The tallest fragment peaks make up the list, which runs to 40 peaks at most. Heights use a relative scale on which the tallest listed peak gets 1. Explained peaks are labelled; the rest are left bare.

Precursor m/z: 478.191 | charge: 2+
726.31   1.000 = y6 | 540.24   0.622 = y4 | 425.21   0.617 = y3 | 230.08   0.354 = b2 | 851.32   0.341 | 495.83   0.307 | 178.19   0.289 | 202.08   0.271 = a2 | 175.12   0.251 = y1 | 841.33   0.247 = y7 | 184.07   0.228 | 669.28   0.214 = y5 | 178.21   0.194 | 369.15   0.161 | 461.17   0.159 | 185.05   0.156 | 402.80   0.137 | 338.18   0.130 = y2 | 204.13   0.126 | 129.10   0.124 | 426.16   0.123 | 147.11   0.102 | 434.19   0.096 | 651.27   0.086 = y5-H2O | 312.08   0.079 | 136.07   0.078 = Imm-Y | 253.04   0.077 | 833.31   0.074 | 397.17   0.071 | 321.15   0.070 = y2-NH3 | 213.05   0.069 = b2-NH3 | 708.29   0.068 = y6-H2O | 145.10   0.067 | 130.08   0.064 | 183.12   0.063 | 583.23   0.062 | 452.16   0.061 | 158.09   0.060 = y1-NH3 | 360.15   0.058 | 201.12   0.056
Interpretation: NDGEDSYR
Estimated confidence: very high
Other contenders: none close
Mods: none; Chemical formula: C37H54N12O18; Share of listed intensity explained: 56%; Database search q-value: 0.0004; From protein: Integrin alpha-M (ITGAM, P11215); Residues: 808-815; Organism: Homo sapiens; Neutral mass: 954.367 Da

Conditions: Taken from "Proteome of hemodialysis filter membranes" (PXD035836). Derived from Homo sapiens. Sample details: material: hemodialysis membrane eluate; clinical group: end stage renal disease; treatment: hemodialysis; extract: chaotropic buffer elution; method: Orbitrap Fusion Lumos. Cleavage enzyme: trypsin. Peptide fragmentation: HCD.